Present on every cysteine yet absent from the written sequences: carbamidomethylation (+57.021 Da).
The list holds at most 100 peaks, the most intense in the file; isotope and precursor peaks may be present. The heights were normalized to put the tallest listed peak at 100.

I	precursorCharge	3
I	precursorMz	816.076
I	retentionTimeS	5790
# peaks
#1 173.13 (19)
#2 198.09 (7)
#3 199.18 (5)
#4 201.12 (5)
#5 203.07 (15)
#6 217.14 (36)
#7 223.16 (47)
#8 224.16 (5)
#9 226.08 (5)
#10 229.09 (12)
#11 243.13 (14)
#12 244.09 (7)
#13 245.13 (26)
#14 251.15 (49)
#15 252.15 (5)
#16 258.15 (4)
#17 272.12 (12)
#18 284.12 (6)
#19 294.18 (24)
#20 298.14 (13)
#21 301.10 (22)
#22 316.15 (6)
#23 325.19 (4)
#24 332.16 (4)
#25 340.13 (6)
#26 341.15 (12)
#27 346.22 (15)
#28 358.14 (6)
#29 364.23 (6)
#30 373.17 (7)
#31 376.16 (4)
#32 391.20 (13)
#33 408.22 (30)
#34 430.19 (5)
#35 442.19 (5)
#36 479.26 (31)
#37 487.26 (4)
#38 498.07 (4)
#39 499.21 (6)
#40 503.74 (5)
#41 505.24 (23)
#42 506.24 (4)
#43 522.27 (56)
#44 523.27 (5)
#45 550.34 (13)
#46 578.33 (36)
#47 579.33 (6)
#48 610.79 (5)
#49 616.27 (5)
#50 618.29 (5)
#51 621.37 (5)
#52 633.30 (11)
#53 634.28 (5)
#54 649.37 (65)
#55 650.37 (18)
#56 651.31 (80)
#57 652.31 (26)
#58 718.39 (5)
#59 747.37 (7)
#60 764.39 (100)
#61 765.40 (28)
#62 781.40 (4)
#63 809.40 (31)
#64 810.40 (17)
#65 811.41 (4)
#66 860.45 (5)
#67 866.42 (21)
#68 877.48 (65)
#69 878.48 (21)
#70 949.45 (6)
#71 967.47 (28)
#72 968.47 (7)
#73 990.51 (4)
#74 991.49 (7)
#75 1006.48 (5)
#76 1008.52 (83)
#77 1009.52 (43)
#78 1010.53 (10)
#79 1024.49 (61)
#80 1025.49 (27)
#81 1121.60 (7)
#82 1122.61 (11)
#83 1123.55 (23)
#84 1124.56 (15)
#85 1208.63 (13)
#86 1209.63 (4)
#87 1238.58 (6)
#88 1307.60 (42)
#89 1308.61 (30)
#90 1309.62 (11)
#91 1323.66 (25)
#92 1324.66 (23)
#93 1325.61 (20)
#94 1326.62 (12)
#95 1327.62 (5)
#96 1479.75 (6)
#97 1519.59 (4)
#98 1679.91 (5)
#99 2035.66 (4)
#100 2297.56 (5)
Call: HILDVACGTGVDSIMLLENNFK (0.99)
Calculated monoisotopic mass: 2445.2032 Da; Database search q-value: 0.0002; Measured neutral mass: 2445.206 Da; Residues whose order the peaks leave open: H1-I2, F21-K22
Interpreted peaks: 294.18 -> y2+; 408.22 -> y3+; 522.27 -> y4+; 651.31 -> y5+; 764.39 -> y6+; 877.48 -> y7+; 1008.52 -> y8+; 1121.60 -> y9+; 1208.63 -> y10+; 1323.66 -> y11+; 1479.75 -> y13+; 251.15 -> b2+; 364.23 -> b3+; 479.26 -> b4+; 578.33 -> b5+; 649.37 -> b6+; 325.19 -> b6++; 809.40 -> b7+; 866.42 -> b8+; 967.47 -> b9+; 1024.49 -> b10+; 1123.55 -> b11+; 1238.58 -> b12+; 1325.61 -> b13+; 391.20 -> y3-NH3+; 505.24 -> y4-NH3+; 633.30 -> y5-H2O+; 634.28 -> y5-NH3+; 747.37 -> y6-NH3+; 860.45 -> y7-NH3+; 990.51 -> y8-H2O+; 991.49 -> y8-NH3+; 346.22 -> b3-H2O+; 949.45 -> b9-H2O+; 1006.48 -> b10-H2O+; 503.74 -> b10-H2O++; 610.79 -> b12-H2O++; 1307.60 -> b13-H2O+; 223.16 -> a2+; 550.34 -> a5+; 621.37 -> a6+; 781.40 -> a7+; 173.13 -> int(SI-CO); 201.12 -> int(SI); 203.07 -> int(DS); 217.14 -> int(IM-CO); 226.08 -> int(EN-H2O); 229.09 -> int(NN); 243.13 -> int(LE); 244.09 -> int(EN); 245.13 -> int(IM); 258.15 -> int(TGV); 272.12 -> int(GVD); 298.14 -> int(DSI-H2O); 316.15 -> int(DSI); 332.16 -> int(SIM); 340.13 -> int(ENN-H2O); 358.14 -> int(ENN); 373.17 -> int(TGVD); 376.16 -> int(NNF); 487.26 -> int(MLLE); 224.16 -> a2+ iso1; 252.15 -> b2+ iso1; 506.24 -> y4-NH3+ iso1; 523.27 -> y4+ iso1; 579.33 -> b5+ iso1; 650.37 -> b6+ iso1; 652.31 -> y5+ iso1; 765.40 -> y6+ iso1; 810.40 -> b7+ iso1; 811.41 -> b7+ iso2; 878.48 -> y7+ iso1; 968.47 -> b9+ iso1; 1009.52 -> y8+ iso1; 1010.53 -> y8+ iso2; 1025.49 -> b10+ iso1; 1124.56 -> b11+ iso1; 1209.63 -> y10+ iso1; 1308.61 -> b13-H2O+ iso1; 1309.62 -> b13-H2O+ iso2; 1324.66 -> y11+ iso1; 1326.62 -> b13+ iso1; 1327.62 -> b13+ iso2

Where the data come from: Enzymatic digestion was performed using trypsin. What were the spectra measured on? Q Exactive.